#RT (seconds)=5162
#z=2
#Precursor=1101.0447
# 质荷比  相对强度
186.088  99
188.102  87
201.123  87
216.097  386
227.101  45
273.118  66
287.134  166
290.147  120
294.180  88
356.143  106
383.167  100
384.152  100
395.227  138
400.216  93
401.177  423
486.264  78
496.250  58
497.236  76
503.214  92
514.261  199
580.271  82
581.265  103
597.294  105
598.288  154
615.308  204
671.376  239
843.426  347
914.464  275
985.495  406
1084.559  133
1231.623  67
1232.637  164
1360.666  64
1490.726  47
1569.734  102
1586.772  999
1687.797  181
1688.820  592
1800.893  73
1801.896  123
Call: NTGQITPEEFVAAGDYLTFK
How sure: 0.99
PTMs: none
Elemental formula: C100H149N23O33
Calculated monoisotopic mass: 2200.0688 Da
Bond coverage: 14 of 19
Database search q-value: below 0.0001
Protein match: Autophagy-related protein 3 (SMACR_05399, A0A8S8ZMV5)
Order taken from the database: N1-T2, P7-E8, G14-D15, Y16-L17, F19-K20
What each peak is:
ion	m/z
y2	294.18
y3	395.23
y5	671.38
y7	843.43
y8	914.46
y9	985.50
y10	1084.56
y11	1231.62
y12	1360.67
y14	1586.77
y15	1687.80
y16	1800.89
b2	216.10
b3	273.12
b4	401.18
b5	514.26
b6	615.31
y14-17	1569.73
b4-18	383.17
b4-17	384.15
b5-18	496.25
b5-17	497.24
b6-18	597.29
b6-17	598.29
a2	188.10
a5	486.26
int. GQ	186.09
int. PE	227.10
int. TGQ	287.13
int. PEE	356.14
int. TGQI	400.22
int. PEEF	503.21
y16 M+1	1801.90

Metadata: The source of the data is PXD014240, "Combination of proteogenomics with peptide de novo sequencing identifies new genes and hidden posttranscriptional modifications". In terms of species, the sample is from Sordaria macrospora. Recorded for this sample: strain: R19027 (wild type); genotype: wild type; genome: PRJNA391581; material: mycelium; time: 7 days; medium: BMM liquid medium; method: trypsin digestion, pH 8. Protein cleavage by trypsin.